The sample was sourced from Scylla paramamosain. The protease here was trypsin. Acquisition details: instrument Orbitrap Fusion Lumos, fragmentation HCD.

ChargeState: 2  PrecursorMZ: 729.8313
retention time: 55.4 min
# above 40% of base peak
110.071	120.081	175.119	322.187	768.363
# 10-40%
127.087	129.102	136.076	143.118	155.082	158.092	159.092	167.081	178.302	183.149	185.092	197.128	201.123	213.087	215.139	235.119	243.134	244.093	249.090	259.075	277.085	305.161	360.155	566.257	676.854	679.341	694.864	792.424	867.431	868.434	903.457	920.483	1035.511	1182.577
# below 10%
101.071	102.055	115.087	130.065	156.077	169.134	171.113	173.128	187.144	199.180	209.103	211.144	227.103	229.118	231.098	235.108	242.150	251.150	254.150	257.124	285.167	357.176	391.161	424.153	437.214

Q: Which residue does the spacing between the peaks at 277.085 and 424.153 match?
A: Here the gap is 147.068, a match for phenylalanine (F) with its residue mass of 147.068.

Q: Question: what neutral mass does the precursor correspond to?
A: Applying (m/z − 1.00728) × 2 yields 1457.648 Da.

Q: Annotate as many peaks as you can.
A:
y1: 175.119
y2: 322.187
y3: 437.214
y4: 566.257
y5: 679.341
y6: 792.424
y7: 920.483
y8: 1035.511
y9: 1182.577
b2: 277.085
b3: 424.153
y1-NH3: 158.092
y2-NH3: 305.161
y7-NH3: 903.457
b2-CH4SO: 213.087
b2-H2O: 259.075
b3-CH4SO: 360.155
a2: 249.090
DQL internal: 357.176
FDQ internal: 391.161
Q immonium: 101.071
E immonium: 102.055
F immonium: 120.081

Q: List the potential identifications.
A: M(ox)EFDQLIEDFR (99%)

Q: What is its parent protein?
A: Na+/K+/2Cl-cotransporter (O3P69_009012, A0AAW0TSZ5), residues 953 to 963; the same sequence is also encoded elsewhere (other genes: 1).

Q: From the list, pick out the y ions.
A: y1, y2, y3, y4, y5, y6, y7, y8 and y9.

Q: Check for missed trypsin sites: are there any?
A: Zero.